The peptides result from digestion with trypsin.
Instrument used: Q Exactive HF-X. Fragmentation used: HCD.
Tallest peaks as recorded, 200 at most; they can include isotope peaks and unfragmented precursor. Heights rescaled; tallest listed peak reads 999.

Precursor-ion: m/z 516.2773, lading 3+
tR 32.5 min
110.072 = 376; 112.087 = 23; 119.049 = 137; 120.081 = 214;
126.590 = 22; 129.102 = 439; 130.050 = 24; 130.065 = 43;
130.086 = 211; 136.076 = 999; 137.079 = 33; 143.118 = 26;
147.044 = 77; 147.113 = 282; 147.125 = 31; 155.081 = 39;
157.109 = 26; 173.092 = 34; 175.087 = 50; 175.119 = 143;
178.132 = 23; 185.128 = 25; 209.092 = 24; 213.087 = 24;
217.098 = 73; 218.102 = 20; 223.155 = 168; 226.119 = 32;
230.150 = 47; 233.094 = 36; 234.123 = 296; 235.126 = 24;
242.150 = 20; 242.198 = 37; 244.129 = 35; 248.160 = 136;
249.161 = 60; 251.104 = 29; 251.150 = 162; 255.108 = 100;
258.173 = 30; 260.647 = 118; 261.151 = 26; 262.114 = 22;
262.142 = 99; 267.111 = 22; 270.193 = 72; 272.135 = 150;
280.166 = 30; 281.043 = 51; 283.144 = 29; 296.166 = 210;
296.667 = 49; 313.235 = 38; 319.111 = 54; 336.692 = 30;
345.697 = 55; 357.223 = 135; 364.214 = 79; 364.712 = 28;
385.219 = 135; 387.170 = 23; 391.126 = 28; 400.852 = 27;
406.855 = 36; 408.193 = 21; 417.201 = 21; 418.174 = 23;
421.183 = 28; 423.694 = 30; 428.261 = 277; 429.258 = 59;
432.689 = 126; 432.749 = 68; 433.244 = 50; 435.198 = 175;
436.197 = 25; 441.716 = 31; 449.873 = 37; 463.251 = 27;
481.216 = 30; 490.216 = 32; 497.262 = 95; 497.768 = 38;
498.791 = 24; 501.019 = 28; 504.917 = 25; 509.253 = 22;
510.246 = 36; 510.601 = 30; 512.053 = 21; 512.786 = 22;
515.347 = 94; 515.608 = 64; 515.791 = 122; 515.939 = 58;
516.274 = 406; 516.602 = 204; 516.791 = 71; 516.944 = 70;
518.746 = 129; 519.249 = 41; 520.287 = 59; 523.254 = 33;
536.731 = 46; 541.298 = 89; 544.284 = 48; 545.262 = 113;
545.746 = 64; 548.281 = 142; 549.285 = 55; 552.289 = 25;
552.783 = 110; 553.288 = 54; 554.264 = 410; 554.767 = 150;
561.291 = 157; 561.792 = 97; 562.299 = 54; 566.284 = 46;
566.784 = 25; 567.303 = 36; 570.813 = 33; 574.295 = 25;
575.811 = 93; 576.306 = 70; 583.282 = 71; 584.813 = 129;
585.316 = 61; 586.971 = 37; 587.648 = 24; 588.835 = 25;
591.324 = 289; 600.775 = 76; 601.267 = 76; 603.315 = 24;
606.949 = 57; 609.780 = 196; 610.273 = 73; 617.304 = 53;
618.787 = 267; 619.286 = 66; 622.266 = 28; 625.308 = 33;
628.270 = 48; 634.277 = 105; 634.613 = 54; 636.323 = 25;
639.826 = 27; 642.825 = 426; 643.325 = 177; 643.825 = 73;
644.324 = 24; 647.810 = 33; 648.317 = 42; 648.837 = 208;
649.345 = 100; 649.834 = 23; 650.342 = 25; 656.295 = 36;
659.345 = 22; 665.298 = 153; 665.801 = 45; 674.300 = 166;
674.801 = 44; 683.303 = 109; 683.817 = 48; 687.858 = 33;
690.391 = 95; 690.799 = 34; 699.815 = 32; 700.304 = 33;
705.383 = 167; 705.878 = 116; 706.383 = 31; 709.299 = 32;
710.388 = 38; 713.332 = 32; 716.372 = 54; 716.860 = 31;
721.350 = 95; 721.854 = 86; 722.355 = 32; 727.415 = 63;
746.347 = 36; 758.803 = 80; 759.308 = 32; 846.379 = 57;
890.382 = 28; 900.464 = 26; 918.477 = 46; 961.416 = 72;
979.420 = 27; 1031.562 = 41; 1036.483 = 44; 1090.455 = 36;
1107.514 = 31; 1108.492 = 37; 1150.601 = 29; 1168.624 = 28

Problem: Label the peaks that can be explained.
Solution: 147.11 y1, 248.16 y2, 523.25 y5, 567.30 y12^2+, 648.84 y13^2+, 705.38 y14^2+, 251.15 b2, 463.25 b9^2+, 512.79 b10^2+, 541.30 b11^2+, 1168.62 b12, 584.81 b12^2+, 129.10 y1-H2O, 130.09 y1-NH3, 230.15 y2-H2O, 1150.60 b12-H2O, 575.81 b12-H2O^2+, 223.16 a2, 510.60 parent-NH3^3+, 516.27 parent^3+, 226.12 internal-VGS-H2O, 244.13 internal-VGS, 110.07 imm H, 112.09 imm R-NH3, 136.08 imm Y, 137.08 imm Y isotope, 585.32 b12^2+ isotope

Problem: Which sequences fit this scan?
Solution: HLYLRGGAGVGSMTK (99%)

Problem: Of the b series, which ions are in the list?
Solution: b2, b9, b10, b11 and b12.

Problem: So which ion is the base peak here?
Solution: The peak at m/z 136.076 belongs to imm Y, i.e. the immonium ion of tyrosine.

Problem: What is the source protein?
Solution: Small ribosomal subunit protein eS19 (Rps19, Q9CZX8), residues 63 to 77.